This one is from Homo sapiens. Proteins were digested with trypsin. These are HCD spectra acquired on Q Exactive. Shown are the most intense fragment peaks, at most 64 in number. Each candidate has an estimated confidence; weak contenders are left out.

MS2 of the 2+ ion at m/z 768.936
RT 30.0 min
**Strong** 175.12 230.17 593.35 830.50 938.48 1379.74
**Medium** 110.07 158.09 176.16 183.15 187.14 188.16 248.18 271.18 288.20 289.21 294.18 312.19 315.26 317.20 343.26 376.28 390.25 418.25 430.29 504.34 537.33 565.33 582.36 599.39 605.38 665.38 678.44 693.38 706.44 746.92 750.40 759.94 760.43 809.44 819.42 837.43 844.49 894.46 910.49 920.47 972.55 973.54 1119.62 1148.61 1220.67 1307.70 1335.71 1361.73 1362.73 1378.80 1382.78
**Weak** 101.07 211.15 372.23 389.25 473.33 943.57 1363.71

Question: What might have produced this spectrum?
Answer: (tmt)-STFQGSTPLTIR
Match probability: 0.99

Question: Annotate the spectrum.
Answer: 101.07 -> imm Q | 158.09 -> y1-NH3 | 175.12 -> y1 | 230.17 -> intact tag | 271.18 -> y2-NH3 | 288.20 -> y2 | 289.21 -> a1 | 294.18 -> int(TPL-H2O) | 312.19 -> int(TPL) | 317.20 -> b1 | 372.23 -> y3-NH3 | 389.25 -> y3 | 390.25 -> a2 | 418.25 -> b2 | 537.33 -> a3 | 582.36 -> y5-NH3 | 599.39 -> y5 | 665.38 -> a4 | 693.38 -> b4 | 750.40 -> b5 | 759.94 -> p-H2O++ | 760.43 -> p-NH3++ | 809.44 -> a6 | 819.42 -> b6-H2O | 837.43 -> b6 | 844.49 -> y8 | 910.49 -> a7 | 920.47 -> b7-H2O | 938.48 -> b7 | 972.55 -> y9 | 1119.62 -> y10 | 1148.61 -> b9 | 1220.67 -> y11

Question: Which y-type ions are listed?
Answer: y1, y2, y3, y5, y8, y9, y10 and y11.

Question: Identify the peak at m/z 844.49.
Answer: That peak, m/z 844.49, is y8: the last 8 residues (GSTPLTIR), charge 1+.